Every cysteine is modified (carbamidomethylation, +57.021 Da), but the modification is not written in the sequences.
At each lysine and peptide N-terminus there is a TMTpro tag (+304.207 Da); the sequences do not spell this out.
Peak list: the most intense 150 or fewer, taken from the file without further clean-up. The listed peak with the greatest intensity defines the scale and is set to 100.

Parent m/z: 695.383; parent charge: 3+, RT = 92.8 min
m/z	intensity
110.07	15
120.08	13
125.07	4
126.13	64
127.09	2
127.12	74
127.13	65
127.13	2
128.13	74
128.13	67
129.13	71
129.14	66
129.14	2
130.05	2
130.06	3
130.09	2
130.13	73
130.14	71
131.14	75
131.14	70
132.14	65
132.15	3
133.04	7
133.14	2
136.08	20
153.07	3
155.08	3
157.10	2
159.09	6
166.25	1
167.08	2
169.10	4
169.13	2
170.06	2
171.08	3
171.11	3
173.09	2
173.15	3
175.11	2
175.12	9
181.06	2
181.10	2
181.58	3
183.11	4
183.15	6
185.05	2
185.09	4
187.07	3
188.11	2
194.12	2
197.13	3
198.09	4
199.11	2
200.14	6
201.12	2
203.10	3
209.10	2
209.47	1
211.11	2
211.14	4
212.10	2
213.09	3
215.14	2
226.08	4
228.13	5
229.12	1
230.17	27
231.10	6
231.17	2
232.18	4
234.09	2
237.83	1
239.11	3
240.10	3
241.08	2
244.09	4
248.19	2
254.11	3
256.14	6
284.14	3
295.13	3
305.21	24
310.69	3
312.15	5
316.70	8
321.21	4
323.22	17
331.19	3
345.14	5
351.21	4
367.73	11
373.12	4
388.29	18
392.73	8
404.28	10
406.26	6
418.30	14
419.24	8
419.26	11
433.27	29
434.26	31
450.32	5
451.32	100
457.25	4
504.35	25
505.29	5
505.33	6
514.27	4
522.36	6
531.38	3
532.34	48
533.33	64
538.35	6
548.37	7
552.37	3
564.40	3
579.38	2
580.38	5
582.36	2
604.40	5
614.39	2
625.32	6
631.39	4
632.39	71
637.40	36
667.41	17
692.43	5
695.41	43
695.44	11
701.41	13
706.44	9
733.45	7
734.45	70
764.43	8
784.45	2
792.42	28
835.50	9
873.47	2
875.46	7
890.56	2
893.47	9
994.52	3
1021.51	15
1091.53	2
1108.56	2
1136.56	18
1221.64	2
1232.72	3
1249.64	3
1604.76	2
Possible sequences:
1. EVVCTENLTPWK [very high]
Intensity explained: 70%
Bonds covered: 10 of 11
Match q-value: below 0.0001
Species: Mus musculus
Order taken from the database: E6-N7
Ion assignments: 451.32 -> y1 | 637.40 -> y2 | 734.45 -> y3 | 367.73 -> y3^2 | 835.50 -> y4 | 434.26 -> b1 | 533.33 -> b2 | 632.39 -> b3 | 792.42 -> b4 | 893.47 -> b5 | 1136.56 -> b7 | 1249.64 -> b8 | 310.69 -> y2-17^2 | 614.39 -> b3-18 | 875.46 -> b5-18 | 406.26 -> a1 | 505.33 -> a2 | 604.40 -> a3 | 764.43 -> a4 | 1108.56 -> a7 | 1221.64 -> a8 | 171.11 -> int. TP-28 | 181.10 -> int. TP-18 | 197.13 -> int. LT-18 | 199.11 -> int. TP | 200.14 -> int. NL-28 | 203.10 -> int. TE-28 | 213.09 -> int. TE-18 | 215.14 -> int. LT | 226.08 -> int. EN-18 | 228.13 -> int. NL | 231.10 -> int. TE | 244.09 -> int. EN | 256.14 -> int. PW-28 | 284.14 -> int. PW | 345.14 -> int. TEN | 133.04 -> immonium C(cam) | 159.09 -> immonium W | 305.21 -> whole tag | 126.13 -> reporter ion | 127.12 -> reporter ion | 127.13 -> reporter ion | 127.13 -> reporter ion | 128.13 -> reporter ion | 128.13 -> reporter ion | 129.13 -> reporter ion | 129.14 -> reporter ion | 129.14 -> reporter ion | 130.13 -> reporter ion | 130.14 -> reporter ion | 131.14 -> reporter ion | 131.14 -> reporter ion | 132.14 -> reporter ion | 132.15 -> reporter ion | 133.14 -> reporter ion

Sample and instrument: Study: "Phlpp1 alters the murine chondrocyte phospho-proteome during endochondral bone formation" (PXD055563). The specimen is from Mus musculus. Sample conditions: material: chondrocytes; extract: total protein (unenriched); fraction: 05. Digested with trypsin. Instrument: Orbitrap Fusion Lumos.